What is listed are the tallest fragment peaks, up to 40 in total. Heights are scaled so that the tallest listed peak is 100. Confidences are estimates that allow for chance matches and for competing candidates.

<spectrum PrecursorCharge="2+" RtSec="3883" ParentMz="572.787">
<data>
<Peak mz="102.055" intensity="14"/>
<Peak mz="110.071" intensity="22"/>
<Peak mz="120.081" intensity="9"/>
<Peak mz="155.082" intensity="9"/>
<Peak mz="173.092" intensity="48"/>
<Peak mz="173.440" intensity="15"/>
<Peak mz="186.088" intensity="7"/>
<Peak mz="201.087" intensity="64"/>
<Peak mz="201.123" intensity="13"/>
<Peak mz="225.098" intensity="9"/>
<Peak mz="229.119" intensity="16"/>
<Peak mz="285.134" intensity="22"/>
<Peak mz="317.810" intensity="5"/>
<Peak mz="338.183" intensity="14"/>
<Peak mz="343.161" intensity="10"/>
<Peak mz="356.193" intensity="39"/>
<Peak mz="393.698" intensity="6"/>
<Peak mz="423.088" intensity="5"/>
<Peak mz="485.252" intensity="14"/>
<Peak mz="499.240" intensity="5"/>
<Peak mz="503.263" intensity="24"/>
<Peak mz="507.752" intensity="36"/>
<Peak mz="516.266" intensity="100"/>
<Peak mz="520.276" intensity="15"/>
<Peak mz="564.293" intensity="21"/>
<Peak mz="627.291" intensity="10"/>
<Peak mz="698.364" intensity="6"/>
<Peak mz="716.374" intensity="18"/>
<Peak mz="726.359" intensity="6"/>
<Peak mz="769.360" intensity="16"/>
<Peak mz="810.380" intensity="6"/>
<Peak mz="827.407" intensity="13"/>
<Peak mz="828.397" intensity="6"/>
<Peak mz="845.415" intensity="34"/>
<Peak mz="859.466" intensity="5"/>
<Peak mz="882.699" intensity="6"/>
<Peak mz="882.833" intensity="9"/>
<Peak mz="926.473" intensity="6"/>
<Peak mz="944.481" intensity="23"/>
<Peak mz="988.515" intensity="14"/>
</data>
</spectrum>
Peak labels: 102.055 [immonium E], 110.071 [immonium H], 120.081 [immonium F], 173.092 [a2], 201.087 [b2], 201.123 [y2-H2O], 225.098 [internal HS], 229.119 [internal EV], 285.134 [internal FH], 338.183 [y3-H2O], 343.161 [internal VEN], 356.193 [y3], 485.252 [y4-H2O], 503.263 [y4], 698.364 [y6-H2O], 716.374 [y6], 827.407 [y7-H2O], 828.397 [y7-NH3], 845.415 [y7], 926.473 [y8-H2O], 944.481 [y8]
Leading candidate: AEVENVFHSL (99%)
Modifications: none
Explained intensity: 59%
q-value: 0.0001
Protein match: Zinc finger protein 407 (ZNF407, Q9C0G0)
Residues: 968-977
Organism: Homo sapiens
Precursor neutral mass: 1143.559 Da
Residues whose order the peaks leave open: A1-E2, N5-V6, H8-L10

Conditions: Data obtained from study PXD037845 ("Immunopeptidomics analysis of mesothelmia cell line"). Organism(s): Homo sapiens. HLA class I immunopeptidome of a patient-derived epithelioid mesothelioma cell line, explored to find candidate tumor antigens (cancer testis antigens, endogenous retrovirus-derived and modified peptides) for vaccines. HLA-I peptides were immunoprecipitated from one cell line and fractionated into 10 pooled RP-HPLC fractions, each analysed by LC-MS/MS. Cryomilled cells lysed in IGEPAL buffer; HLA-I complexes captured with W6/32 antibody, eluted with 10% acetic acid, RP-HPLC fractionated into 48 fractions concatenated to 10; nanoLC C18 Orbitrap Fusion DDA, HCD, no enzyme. These peptides were analyzed without prior protease digestion. Data were collected on Orbitrap Fusion.